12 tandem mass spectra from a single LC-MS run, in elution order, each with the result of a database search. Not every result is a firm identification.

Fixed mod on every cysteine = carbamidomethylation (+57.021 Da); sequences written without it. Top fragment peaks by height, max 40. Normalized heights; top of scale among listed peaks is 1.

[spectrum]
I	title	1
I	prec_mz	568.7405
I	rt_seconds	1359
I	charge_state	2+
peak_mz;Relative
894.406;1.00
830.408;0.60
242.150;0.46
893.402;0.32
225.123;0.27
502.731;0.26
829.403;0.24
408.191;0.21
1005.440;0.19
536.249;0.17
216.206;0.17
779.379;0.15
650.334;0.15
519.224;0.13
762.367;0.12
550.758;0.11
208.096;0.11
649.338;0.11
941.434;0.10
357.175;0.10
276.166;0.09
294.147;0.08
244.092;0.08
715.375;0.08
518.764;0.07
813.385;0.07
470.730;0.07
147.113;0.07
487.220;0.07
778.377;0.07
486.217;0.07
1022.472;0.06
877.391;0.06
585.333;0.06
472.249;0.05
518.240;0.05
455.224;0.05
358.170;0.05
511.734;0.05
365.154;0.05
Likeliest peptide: DGSDPYEEPK (prob. 90%)
Monoisotopic mass: 1135.4669 Da
Explained intensity: 4%
Assigned peaks: {"147.113": "y1", "762.367": "y6", "877.391": "y7"}

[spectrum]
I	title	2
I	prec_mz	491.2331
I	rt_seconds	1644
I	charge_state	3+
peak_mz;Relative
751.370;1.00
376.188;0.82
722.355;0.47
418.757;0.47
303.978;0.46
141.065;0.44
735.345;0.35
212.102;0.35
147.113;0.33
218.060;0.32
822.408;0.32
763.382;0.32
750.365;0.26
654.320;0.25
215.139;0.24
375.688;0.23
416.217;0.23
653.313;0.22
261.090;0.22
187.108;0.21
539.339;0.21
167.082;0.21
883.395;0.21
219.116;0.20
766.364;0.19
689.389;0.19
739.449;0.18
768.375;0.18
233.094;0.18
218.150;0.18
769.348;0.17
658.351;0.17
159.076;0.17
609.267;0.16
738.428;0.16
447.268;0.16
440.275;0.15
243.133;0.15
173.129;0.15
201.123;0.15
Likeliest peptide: GCVVTSVESHPDGK (prob. 90%)
Monoisotopic mass: 1470.6773 Da
Explained intensity: 11%
Assigned peaks: {"147.113": "y1", "416.217": "y4", "769.348": "y7", "218.060": "b2", "187.108": "y2-NH3"}

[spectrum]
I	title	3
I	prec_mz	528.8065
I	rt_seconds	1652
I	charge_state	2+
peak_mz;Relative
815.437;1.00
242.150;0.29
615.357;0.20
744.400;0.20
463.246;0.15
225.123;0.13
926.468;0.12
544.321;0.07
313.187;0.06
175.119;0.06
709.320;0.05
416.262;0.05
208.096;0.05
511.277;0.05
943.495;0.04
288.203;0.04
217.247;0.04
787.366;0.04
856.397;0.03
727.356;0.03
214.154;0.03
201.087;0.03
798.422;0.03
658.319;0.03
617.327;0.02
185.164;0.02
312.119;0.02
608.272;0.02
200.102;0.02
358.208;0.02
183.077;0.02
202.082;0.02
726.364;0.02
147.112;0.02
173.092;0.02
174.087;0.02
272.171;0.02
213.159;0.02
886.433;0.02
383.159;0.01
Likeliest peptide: LVVQSTAPGGK (prob. 75%); or anything else (prob. 25%)
Assigned peaks: {"147.112": "y1", "358.208": "y4", "617.327": "y7", "213.159": "b2", "185.164": "a2"}
Looks chimeric with: LQAEAQQLR, charge 2, m/z 528.79; its peaks: y1 175.119, b2 242.150, y2 288.203, b3 313.187, y3 416.262, y4 544.321, y5 615.357, y6 744.400, y7 815.437, y8 943.495

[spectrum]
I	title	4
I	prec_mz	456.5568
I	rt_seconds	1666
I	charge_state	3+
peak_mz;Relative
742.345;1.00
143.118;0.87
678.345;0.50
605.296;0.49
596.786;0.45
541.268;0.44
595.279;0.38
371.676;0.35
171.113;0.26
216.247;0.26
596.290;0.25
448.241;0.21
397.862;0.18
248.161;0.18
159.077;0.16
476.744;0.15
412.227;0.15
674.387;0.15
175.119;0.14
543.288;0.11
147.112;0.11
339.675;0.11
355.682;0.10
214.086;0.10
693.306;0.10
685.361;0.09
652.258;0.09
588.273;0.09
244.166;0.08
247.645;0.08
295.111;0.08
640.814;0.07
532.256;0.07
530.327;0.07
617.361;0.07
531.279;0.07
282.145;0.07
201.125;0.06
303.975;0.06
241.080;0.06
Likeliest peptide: SAQEEISEYRR (prob. 99%)
Monoisotopic mass: 1366.6477 Da
Explained intensity: 32%
Assigned peaks: {"175.119": "y1", "247.645": "y3^2", "355.682": "y5^2", "412.227": "y6^2", "476.744": "y7^2", "541.268": "y8^2", "605.296": "y9^2", "640.814": "y10^2", "159.077": "b2", "532.256": "y8-H2O^2", "596.290": "y9-H2O^2", "596.786": "y9-NH3^2", "588.273": "b10-H2O^2"}

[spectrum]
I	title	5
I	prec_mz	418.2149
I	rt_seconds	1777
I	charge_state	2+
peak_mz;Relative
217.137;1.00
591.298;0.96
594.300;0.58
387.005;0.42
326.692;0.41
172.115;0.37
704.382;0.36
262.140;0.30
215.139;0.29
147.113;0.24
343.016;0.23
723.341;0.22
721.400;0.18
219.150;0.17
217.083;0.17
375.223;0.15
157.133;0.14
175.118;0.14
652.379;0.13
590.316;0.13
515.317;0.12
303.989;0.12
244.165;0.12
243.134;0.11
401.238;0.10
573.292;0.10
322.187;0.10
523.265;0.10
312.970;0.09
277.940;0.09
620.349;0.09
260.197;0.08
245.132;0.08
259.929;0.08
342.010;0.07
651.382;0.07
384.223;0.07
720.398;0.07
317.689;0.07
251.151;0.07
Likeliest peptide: MISEIDK (prob. 99%)
Monoisotopic mass: 834.4157 Da
Explained intensity: 38%
Assigned peaks: {"147.113": "y1", "262.140": "y2", "375.223": "y3", "591.298": "y5", "704.382": "y6", "245.132": "b2", "573.292": "y5-H2O", "217.137": "a2"}

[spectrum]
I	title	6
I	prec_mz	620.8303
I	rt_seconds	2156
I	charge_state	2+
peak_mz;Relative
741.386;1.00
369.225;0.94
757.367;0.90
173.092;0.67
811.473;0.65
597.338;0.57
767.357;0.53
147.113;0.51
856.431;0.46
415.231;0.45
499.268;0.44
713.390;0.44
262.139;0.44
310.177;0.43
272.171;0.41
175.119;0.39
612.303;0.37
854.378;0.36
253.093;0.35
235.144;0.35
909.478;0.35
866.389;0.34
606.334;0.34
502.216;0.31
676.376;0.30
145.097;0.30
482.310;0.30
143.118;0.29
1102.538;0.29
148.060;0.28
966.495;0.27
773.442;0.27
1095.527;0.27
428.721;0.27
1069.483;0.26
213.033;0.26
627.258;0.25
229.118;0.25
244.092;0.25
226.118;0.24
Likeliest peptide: LDNSPVLSPGNK (prob. 90%)
Monoisotopic mass: 1239.6459 Da
Explained intensity: 15%
Assigned peaks: {"147.113": "y1", "415.231": "y4", "811.473": "y8", "229.118": "b2", "597.338": "y6-H2O"}
Looks chimeric with: RIEDNLPAGEE, charge 2, m/z 621.80; its peaks: y1 148.060, y5 502.216, b6 741.386, b8 909.478, b9 966.495

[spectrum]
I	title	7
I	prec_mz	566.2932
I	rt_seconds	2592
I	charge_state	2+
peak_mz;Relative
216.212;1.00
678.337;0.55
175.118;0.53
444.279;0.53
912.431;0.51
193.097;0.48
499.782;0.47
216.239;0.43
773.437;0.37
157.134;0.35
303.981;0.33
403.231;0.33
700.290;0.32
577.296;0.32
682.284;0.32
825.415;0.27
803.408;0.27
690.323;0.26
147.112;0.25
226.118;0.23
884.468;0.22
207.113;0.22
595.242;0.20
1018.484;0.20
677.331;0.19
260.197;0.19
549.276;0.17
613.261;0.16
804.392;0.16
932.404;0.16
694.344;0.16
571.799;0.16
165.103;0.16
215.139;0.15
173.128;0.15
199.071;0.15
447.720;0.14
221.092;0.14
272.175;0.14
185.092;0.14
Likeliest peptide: ISQLQDNWK (prob. 90%)
Monoisotopic mass: 1130.5720 Da
Explained intensity: 10%
Assigned peaks: {"147.112": "y1", "690.323": "y5", "803.408": "y6", "1018.484": "y8", "173.128": "a2"}

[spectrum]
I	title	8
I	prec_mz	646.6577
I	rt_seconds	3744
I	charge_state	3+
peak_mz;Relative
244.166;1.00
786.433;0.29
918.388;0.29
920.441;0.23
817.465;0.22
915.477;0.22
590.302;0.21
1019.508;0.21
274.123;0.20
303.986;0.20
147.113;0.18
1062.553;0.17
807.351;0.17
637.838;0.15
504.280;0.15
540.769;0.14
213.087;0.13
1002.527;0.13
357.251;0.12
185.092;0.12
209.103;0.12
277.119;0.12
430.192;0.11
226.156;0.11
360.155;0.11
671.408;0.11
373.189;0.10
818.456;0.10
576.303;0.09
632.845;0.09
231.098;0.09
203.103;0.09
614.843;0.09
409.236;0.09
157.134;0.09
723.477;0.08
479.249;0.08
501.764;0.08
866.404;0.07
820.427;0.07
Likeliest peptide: [+42.0106]-TNPTEHTLPSNSILESR (prob. 60%); or anything else (prob. 40%)
Assigned peaks: {"504.280": "y4", "1002.527": "y9", "501.764": "y9^2", "373.189": "y3-H2O"}
Looks chimeric with: ETFEDSNLIPK, charge 2, m/z 646.82; its peaks: y1 147.113, b2 231.098, y2 244.166, y3 357.251, y6 671.408, y7 786.433, y8 915.477, y9 1062.553

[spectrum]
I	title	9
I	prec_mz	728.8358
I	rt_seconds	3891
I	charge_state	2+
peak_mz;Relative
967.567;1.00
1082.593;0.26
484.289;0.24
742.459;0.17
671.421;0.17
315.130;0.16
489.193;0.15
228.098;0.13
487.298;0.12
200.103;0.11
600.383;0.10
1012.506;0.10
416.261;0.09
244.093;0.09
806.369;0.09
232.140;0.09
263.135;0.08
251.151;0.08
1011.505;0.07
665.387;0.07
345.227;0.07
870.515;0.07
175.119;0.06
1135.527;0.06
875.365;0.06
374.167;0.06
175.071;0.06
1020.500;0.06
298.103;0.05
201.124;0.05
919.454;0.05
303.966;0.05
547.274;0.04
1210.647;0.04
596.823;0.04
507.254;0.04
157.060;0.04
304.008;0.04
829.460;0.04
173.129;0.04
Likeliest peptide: ASYDTLCVLDGDK (prob. 90%)
Monoisotopic mass: 1455.6552 Da
Explained intensity: 7%
Assigned peaks: {"547.274": "y5", "806.369": "y7", "919.454": "y8", "1020.500": "y9", "1135.527": "y10"}

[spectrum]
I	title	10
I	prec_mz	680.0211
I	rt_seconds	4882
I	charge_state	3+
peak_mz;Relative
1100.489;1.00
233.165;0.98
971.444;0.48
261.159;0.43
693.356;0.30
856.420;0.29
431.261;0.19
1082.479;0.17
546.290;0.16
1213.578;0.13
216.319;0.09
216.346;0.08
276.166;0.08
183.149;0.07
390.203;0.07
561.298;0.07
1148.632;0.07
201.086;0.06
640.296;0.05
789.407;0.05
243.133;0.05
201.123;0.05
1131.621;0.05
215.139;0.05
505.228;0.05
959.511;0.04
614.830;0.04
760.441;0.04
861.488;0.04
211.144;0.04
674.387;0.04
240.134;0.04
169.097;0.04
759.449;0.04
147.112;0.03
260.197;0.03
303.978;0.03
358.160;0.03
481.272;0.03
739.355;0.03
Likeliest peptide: AEEPAAAVAPATGLDLGLDTR (prob. 90%)
Monoisotopic mass: 2037.0378 Da
Explained intensity: 8%
Assigned peaks: {"276.166": "y2", "561.298": "y5", "674.387": "y6", "789.407": "y7", "959.511": "y9", "614.830": "y12^2", "201.086": "b2", "640.296": "b7", "739.355": "b8"}
Looks chimeric with: FLEDYFDGNLK, charge 2, m/z 680.82; its peaks: y1 147.112, y2 260.197, b2 261.159, b3 390.203, y4 431.261, b4 505.228, y5 546.290, y6 693.356, y7 856.420, y8 971.444, y9 1100.489, y10 1213.578

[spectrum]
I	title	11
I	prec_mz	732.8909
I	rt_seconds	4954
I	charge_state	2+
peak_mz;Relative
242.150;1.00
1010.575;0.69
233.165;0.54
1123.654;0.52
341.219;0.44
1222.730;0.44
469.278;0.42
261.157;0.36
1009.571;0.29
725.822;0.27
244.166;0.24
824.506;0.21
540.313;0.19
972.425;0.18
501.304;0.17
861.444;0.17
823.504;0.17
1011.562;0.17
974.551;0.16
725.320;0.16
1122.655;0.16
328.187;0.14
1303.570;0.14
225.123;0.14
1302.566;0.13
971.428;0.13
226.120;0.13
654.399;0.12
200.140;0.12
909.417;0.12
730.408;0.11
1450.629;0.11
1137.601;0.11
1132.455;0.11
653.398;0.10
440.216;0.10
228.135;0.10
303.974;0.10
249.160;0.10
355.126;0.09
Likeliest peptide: VDIYIMTQPLSGK (prob. 90%)
Monoisotopic mass: 1463.7694 Da
Explained intensity: 10%
Assigned peaks: {"501.304": "y5", "730.408": "y7", "861.444": "y8", "974.551": "y9", "1137.601": "y10", "328.187": "b3"}
Looks chimeric with: LQVLGEGLLAPQPK, charge 2, m/z 731.94; its peaks: b2 242.150, y2 244.166, b3 341.219, y4 469.278, y5 540.313, y6 653.398, y8 823.504, y10 1009.571, y11 1122.655

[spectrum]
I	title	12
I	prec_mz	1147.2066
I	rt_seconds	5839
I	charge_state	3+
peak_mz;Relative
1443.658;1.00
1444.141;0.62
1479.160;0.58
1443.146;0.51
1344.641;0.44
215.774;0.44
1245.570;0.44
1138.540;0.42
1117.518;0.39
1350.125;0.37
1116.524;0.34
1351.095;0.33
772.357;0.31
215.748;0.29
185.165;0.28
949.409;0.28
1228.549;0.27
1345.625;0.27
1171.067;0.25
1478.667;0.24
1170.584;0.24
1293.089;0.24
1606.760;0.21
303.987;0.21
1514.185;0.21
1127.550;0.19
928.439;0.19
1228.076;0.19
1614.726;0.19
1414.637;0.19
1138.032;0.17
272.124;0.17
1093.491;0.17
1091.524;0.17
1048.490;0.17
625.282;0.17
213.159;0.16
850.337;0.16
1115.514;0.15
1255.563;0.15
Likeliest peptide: LVAEAAGEDEDSASEGLSELVLHGLGSENPCGAR (prob. 90%)
Monoisotopic mass: 3438.5845 Da
Explained intensity: 40%
Assigned peaks: {"1117.518": "y11", "1091.524": "y21^2", "1170.584": "y23^2", "1228.076": "y24^2", "1350.125": "y26^2", "1414.637": "y27^2", "1443.146": "y28^2", "1478.667": "y29^2", "1514.185": "y30^2", "213.159": "b2", "272.124": "y5-NH3^2", "185.165": "a2", "1443.658": "y28^2 13C", "1479.160": "y29^2 13C"}

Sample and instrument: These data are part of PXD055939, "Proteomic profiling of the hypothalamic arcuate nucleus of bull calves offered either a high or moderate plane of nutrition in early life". Sample organism: Bos taurus. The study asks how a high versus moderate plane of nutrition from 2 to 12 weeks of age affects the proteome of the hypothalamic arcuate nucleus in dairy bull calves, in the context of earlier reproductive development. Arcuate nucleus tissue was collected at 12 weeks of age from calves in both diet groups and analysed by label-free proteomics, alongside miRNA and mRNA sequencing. Sample conditions: material: hypothalamic arcuate nucleus. Proteolysis: trypsin. The fragmentation method was HCD, and the measurements were made on Q Exactive HF.